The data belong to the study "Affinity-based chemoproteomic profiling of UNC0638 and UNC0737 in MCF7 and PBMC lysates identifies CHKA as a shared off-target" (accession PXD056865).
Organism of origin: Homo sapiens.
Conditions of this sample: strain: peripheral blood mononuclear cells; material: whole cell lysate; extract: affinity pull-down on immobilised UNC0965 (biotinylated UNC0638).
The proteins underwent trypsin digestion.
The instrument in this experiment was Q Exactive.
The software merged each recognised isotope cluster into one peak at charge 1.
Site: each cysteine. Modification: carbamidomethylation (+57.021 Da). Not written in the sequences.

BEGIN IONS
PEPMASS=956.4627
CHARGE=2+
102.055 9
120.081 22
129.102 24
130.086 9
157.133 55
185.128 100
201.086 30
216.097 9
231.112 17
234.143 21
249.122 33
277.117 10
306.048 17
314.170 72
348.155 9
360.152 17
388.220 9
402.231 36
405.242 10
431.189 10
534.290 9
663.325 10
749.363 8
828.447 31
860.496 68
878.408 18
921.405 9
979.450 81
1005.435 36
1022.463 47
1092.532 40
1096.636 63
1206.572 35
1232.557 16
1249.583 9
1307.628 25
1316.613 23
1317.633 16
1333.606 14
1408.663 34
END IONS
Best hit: IAEFTTNLTEEEEK[Carbamyl]SK
Conf.: very weak
Neutral mass: 1910.911 Da
Fragment ions:
234.143 → y2
405.242 → y3
534.290 → y4
921.405 → y7
1022.463 → y8
185.128 → b2
314.170 → b3
663.325 → b6
1249.583 → b11
129.102 → y1-H2O
130.086 → y1-NH3
388.220 → y3-NH3
1005.435 → y8-NH3
1333.606 → y11-NH3
1232.557 → b11-NH3
157.133 → a2
201.086 → int(AE)
216.097 → int(TN)
231.112 → int(FT-H2O)
249.122 → int(FT)
277.117 → int(EF)
348.155 → int(AEF)
102.055 → E immonium
120.081 → F immonium